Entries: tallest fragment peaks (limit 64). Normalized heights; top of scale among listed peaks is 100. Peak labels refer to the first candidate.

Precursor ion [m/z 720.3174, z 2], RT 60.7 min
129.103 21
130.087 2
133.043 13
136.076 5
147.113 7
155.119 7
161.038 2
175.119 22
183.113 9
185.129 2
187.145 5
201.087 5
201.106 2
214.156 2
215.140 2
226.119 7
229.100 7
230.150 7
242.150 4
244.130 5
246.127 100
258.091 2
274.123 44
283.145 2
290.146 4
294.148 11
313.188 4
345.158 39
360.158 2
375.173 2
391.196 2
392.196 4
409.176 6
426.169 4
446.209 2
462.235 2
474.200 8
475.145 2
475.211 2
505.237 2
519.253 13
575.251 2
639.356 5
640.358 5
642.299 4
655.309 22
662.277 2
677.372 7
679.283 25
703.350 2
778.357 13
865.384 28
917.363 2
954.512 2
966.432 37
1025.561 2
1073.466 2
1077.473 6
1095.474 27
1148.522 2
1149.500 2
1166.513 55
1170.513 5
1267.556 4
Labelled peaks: 175.119 (y1 +R), 290.146 (y2 +D), 391.196 (y3 +T), 462.235 (y4 +A), 519.253 (y5 +G), 679.283 (y6 +C[+57.0215]), 778.357 (y7 +V), 865.384 (y8 +S), 966.432 (y9 +T), 1095.474 (y10 +E), 1166.513 (y11 +A), 274.123 (b2 +C[+57.0215]L), 345.158 (b3 +A), 474.200 (b4 +E), 575.251 (b5 +T), 662.277 (b6 +S), 475.211 (y9-NH3²⁺), 1077.473 (y10-H2O), 133.043 (a1), 246.127 (a2), 446.209 (a4), 185.129 (internal LA), 201.087 (internal AE)
Proposed peptide: C[+57.0215]LAETSVC[+57.0215]GATDR
How sure: very strong
Not ruled out: nothing close
Mods: carbamidomethylation on C1 and carbamidomethylation on C8 | Molecular formula: C55H94N18O23S2 | Monoisotopic mass: 1438.6181 Da | Backbone bonds with an ion: 11 of 12 | Source protein: PDZ domain-containing protein 8 (PDZD8, Q8NEN9) | Neutral mass: 1438.620 Da

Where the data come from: Sample species: Homo sapiens. Conditions of this sample: strain: HEK293T; material: cells; method: Q Exactive, data-dependent MS/MS. Cleavage enzyme: trypsin. Acquired with HCD fragmentation.